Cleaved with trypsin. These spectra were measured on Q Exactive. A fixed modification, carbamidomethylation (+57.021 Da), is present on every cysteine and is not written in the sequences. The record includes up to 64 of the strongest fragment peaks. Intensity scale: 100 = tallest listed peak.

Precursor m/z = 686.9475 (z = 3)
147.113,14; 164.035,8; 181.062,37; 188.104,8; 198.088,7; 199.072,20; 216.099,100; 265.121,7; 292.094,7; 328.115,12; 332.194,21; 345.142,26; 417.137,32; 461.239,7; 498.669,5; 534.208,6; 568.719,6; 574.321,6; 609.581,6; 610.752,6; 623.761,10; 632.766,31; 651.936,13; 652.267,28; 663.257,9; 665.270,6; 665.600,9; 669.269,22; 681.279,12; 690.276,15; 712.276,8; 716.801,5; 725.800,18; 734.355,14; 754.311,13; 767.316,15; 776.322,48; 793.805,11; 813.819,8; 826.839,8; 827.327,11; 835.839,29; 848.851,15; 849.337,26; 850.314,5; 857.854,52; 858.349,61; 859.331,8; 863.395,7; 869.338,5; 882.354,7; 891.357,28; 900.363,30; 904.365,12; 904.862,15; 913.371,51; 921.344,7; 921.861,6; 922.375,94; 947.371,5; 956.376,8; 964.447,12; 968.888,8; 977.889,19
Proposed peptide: SQEYTADYVTECLEGGAK, carrying a calcium ion in place of two protons (+37.947 Da) at an undetermined site
Match confidence: 0.90
Measured neutral mass: 2057.821 Da
Peaks accounted for: 147.113 = y1, 188.104 = a2, 198.088 = b2-H2O, 199.072 = b2-NH3, 216.099 = b2, 265.121 = YT internal, 328.115 = b3-NH3, 332.194 = y4, 345.142 = b3, 461.239 = y5, 574.321 = y6, 681.279 = p-NH3^3, 690.276 = y12^2, 725.800 = y13^2, 734.355 = y7, 767.316 = y14-H2O^2, 776.322 = y14^2, 848.851 = y15-H2O^2, 849.337 = y15-NH3^2, 857.854 = y15^2, 858.349 = y15^2+i, 863.395 = y8, 913.371 = y16-H2O^2, 922.375 = y16^2, 964.447 = y9, 977.889 = y17-NH3^2